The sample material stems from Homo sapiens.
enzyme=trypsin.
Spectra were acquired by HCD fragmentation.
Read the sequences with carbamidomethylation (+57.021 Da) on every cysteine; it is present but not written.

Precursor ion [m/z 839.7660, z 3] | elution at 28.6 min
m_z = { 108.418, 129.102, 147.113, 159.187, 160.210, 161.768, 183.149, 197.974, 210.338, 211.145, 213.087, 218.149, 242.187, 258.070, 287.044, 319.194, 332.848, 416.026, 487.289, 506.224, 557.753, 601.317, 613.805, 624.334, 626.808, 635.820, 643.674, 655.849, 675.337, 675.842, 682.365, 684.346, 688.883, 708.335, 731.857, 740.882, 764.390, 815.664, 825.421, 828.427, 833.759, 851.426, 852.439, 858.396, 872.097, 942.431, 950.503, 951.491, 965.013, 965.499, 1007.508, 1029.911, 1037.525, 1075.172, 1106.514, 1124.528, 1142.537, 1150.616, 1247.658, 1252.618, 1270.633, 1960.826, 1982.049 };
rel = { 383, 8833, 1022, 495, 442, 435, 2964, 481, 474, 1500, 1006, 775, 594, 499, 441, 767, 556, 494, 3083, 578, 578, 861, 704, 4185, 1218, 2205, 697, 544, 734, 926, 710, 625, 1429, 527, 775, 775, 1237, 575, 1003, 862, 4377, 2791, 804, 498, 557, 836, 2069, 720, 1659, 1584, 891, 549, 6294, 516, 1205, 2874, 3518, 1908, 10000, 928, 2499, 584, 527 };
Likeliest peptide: (+42.01)-TSETKHDTSLKPISVSYNPATAK
Estimated probability: 0.99
Precursor error: +0.1 ppm | Matched intensity: 79% | Observed mass: 2516.276 Da | Order not shown by the fragments: T1-K5, H6-T8, S9-L10, Y17-N18, P19-A20
Labelled peaks: 1247.658: y12, 129.102: y1-H2O, 1037.525: y10, 833.759: prec-H2O³⁺, 624.334: y12²⁺, 1142.537: b10, 487.289: y5, 183.149: internal PI-CO, 1124.528: b10-H2O, 851.426: y8, 1270.633: b11, 635.820: b11²⁺, 950.503: y9, 1150.616: y11, 965.013: y18²⁺, 211.145: internal PI, 764.390: y7, 626.808: b11-H2O²⁺, 147.113: y1, 213.087: b2-H2O, 825.421: b15-NH3²⁺, 1252.618: b11-H2O, 675.842: b12-NH3²⁺, 1007.508: b18-NH3²⁺, 942.431: b8, 740.882: b13²⁺, 218.149: y2, 319.194: y3, 675.337: b12-H2O²⁺, 684.346: b12²⁺, 242.187: internal LK, 506.224: b9-H2O²⁺, 708.335: b6-H2O